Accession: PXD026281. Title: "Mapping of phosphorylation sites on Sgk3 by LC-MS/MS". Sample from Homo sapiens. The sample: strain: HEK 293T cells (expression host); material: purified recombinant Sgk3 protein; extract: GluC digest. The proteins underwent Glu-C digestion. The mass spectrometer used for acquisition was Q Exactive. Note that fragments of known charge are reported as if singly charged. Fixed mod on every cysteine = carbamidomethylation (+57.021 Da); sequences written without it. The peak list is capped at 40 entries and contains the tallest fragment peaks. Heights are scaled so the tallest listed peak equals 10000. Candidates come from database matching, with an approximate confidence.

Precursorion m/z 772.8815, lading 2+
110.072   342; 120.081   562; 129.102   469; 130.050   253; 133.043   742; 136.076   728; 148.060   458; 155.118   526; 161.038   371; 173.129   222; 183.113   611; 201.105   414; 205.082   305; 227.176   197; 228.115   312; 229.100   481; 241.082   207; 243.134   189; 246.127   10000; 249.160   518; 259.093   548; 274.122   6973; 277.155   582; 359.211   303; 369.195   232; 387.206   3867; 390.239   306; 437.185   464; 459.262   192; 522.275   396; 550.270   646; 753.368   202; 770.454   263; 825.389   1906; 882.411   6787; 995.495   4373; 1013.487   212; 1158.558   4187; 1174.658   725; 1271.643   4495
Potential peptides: {"CILYLGPRYGFGE": "99%"}
Precursor mass error: -0.6 ppm
Explained intensity: 88%
Bond coverage: 7 of 12
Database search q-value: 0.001
Protein match: Peptidyl-prolyl cis-trans isomerase FKBP5 (FKBP5, Q13451)
Species: Homo sapiens
Peptide ends: one end was not made by the enzyme
Order not fixed by the main ion series: C1-I2, P7-F11
Fragment ions: 120.081 -> imm. F, 130.050 -> y1-18, 133.043 -> a1, 136.076 -> imm. Y, 148.060 -> y1, 205.082 -> y2, 227.176 -> int. IL, 246.127 -> a2, 249.160 -> int. LY-28, 274.122 -> b2, 277.155 -> int. LY, 359.211 -> a3, 369.195 -> b3-18, 387.206 -> b3, 390.239 -> int. ILY, 522.275 -> a4, 550.270 -> b4, 825.389 -> y7, 882.411 -> y8, 995.495 -> y9, 1158.558 -> y10, 1271.643 -> y11